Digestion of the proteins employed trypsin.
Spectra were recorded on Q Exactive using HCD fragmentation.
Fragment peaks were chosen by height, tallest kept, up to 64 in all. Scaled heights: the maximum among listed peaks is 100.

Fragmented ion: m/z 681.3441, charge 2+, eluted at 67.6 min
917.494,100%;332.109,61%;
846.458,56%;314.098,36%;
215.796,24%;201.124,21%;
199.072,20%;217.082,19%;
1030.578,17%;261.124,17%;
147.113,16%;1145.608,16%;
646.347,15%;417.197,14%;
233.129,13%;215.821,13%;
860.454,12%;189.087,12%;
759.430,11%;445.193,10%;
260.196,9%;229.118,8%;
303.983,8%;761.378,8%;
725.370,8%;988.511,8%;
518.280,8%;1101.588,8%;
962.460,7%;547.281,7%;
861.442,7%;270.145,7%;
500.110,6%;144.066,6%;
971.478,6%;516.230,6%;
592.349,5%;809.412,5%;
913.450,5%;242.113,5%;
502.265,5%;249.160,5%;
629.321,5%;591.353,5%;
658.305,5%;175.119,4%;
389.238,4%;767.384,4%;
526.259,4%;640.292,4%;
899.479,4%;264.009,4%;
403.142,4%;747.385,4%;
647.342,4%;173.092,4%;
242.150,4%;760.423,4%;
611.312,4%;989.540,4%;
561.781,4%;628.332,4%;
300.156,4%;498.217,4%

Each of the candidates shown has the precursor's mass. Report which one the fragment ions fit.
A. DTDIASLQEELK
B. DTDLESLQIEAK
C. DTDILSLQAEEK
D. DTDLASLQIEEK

Which one? A, DTDIASLQEELK.

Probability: 0.99
Identified fragments:
ion	m/z
y1	147.113
a2	189.087
b2-H2O	199.072
SL internal	201.124
b2	217.082
DI internal	229.118
LQ internal	242.150
y2	260.196
DIA internal	300.156
b3-H2O	314.098
b3	332.109
y3	389.238
a4	417.197
b4	445.193
b5-H2O	498.217
b5	516.230
y4	518.280
y5-H2O	628.332
y5-NH3	629.321
y5	646.347
y6	759.430
y7	846.458
y8-H2O	899.479
y8	917.494
y9	1030.578
y10	1145.608